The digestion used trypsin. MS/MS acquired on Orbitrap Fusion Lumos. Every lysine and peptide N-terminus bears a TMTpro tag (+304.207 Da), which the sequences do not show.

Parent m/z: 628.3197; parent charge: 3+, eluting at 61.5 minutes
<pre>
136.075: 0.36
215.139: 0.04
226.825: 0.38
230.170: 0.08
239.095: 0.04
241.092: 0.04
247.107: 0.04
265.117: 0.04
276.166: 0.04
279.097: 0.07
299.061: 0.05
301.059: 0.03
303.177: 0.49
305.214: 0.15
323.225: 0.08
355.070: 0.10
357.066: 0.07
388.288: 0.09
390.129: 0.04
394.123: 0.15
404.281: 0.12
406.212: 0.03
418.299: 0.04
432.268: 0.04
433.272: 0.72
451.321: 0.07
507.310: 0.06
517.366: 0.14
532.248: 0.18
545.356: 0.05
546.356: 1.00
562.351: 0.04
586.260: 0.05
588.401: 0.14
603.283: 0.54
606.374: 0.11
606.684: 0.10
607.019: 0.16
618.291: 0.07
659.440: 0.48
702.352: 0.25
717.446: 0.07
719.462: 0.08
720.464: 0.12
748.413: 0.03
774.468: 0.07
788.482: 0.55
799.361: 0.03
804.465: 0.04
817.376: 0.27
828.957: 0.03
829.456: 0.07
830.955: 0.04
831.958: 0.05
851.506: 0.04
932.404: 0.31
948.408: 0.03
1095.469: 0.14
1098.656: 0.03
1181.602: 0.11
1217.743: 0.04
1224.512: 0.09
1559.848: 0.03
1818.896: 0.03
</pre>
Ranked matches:
  QLLEYDDVANDQR, 0.99
Chemical formula: C74[13C]7H128N20[15N]2O29
Intensity explained: 65%
Cleavages seen: 10 of 12
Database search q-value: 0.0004
Stretches of unproven order: N10-D11, Q12-R13
Assigned peaks: immonium Y = 136.08, int YD = 279.10, y2 = 303.18, tag ion = 305.21, int YDD = 394.12, b1 = 433.27, y4 = 532.25, b2 = 546.36, y5-NH3 = 586.26, y5 = 603.28, b3 = 659.44, y6 = 702.35, b4 = 788.48, y7-H2O = 799.36, y7 = 817.38, y8 = 932.40, y9 = 1095.47, b7 = 1181.60, y10 = 1224.51